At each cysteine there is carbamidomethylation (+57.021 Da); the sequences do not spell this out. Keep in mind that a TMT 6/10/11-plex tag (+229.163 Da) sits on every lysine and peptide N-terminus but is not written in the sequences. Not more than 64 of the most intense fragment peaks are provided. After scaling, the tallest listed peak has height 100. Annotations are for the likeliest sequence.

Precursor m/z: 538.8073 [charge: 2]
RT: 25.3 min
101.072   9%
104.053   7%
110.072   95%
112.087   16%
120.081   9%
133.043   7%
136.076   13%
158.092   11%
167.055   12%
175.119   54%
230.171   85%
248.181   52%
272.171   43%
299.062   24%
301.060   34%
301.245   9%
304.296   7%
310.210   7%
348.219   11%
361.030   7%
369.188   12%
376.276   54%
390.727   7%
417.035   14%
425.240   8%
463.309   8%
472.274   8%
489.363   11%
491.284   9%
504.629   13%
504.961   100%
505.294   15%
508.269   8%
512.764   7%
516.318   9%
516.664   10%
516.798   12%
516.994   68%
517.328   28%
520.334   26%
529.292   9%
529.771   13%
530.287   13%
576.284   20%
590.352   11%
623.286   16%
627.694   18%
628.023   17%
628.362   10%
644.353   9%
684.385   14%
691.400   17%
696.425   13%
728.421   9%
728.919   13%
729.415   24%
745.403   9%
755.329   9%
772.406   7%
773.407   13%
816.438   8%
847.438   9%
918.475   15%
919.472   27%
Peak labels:
- tag ion, 230.171
- y1, 175.119
- b4, 691.400
- Imm-R-NH3, 112.087
- parent-NH3++, 530.287
- y3-NH3, 369.188
- y1-NH3, 158.092
- b3, 590.352
- b2, 491.284
- Imm-F, 120.081
Proposed sequence: FNVTPNR, strong
Mods: only the fixed ones | Chemical formula: C45[13C]4H78N13[15N]O13 | Theoretical neutral mass: 1075.5977 Da | Mass error: +2.1 ppm | Share of listed intensity explained: 19% | Cleavages seen: 4 of 6 | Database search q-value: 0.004 | Neutral mass: 1075.600 Da | Order not fixed by the main ion series: F1-N2, P5-N6

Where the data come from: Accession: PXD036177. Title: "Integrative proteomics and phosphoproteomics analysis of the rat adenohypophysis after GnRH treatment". The biological material was derived from Rattus norvegicus. The sample: material: adenohypophysis; multiplexed conditions: negative control and GnRH (gonadorelin) treated. Proteolytic enzyme: trypsin. Fragmentation: HCD; instrument: Q Exactive HF.